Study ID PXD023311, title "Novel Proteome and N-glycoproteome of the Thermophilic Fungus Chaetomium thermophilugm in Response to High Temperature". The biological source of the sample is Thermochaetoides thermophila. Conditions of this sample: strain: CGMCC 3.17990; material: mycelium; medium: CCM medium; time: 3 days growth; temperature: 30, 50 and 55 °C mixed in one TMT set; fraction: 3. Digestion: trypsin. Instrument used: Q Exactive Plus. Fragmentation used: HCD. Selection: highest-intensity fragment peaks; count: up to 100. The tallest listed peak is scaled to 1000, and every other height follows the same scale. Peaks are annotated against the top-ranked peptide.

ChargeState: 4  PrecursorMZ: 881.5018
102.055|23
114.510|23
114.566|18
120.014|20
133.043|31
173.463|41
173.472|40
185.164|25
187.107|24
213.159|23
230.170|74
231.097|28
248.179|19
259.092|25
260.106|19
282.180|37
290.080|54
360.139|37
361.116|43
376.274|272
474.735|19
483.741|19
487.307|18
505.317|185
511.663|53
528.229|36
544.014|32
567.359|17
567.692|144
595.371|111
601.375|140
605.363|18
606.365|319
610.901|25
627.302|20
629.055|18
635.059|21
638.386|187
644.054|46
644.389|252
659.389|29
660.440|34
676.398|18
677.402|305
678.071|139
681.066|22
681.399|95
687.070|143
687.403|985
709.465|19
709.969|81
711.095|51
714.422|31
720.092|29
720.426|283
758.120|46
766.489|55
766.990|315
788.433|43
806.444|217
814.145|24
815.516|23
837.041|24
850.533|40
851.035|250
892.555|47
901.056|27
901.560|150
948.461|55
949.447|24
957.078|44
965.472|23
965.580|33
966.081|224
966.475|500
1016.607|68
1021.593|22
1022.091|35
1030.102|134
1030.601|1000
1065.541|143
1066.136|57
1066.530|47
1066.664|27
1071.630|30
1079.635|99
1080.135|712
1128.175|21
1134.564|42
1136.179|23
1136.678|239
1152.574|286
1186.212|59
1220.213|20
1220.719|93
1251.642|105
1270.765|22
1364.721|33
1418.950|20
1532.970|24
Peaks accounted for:
y(1) +K(tmt) 376.274
y(2) +E 505.317
y(3) +T 606.365
y(4) +A 677.402
y(5) +E 806.444
y(6) +C(cam) 966.475
y(6)²⁺ 483.741
y(7) +V 1065.541
y(8) +S 1152.574
y(9) +V 1251.642
y(10) +I 1364.721
b(4)²⁺ 610.901
b(5)²⁺ +V 660.440
b(6)²⁺ +V 709.969
b(7) +N 1532.970
b(7)²⁺ 766.990
b(7)³⁺ 511.663
b(8)²⁺ +P 815.516
b(8)³⁺ 544.014
b(9)²⁺ +A 851.035
b(9)³⁺ 567.692
b(10)²⁺ +T 901.560
b(10)³⁺ 601.375
b(11)²⁺ +E 966.081
b(11)³⁺ 644.389
b(12)²⁺ +E 1030.601
b(12)³⁺ 687.403
b(13)²⁺ +V 1080.135
b(13)³⁺ 720.426
b(14)²⁺ +I 1136.678
b(14)³⁺ 758.120
b(15)²⁺ +V 1186.212
y(2)-H2O 487.307
y(4)-H2O 659.389
y(5)-H2O 788.433
y(6)-H2O 948.461
y(6)-NH3 949.447
y(6)-H2O²⁺ 474.735
y(8)-H2O 1134.564
b(10)-H2O²⁺ 892.555
b(11)-H2O²⁺ 957.078
b(12)-H2O²⁺ 1021.593
b(12)-NH3²⁺ 1022.091
b(13)-NH3²⁺ 1071.630
b(16)-H2O²⁺ 1220.719
VI-CO internal 185.164
VS internal 187.107
VI internal 213.159
TE internal 231.097
EE internal 259.092
VC(cam) internal 260.106
C(cam)E internal 290.080
TEE internal 360.139
C(cam)EA internal 361.116
PATEE internal 528.229
E immonium 102.055
C(cam) immonium 133.043
whole tag 230.170
Shortlist:
  (tmt)-K(tmt)K(tmt)FEVVNPATEEVIVSVC(cam)EATEK(tmt) [very high, 99%]
PTMs: a TMT 6/10/11-plex tag on the N-terminus, a TMT 6/10/11-plex tag on K1, a TMT 6/10/11-plex tag on K2, carbamidomethylation on C18 and a TMT 6/10/11-plex tag on K23
Error: -1.3 ppm
Share of listed intensity explained: 81%
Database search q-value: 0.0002
Species: Chaetomium thermophilum
Observed mass: 3521.978 Da
Residues the ladder does not order: K1-E4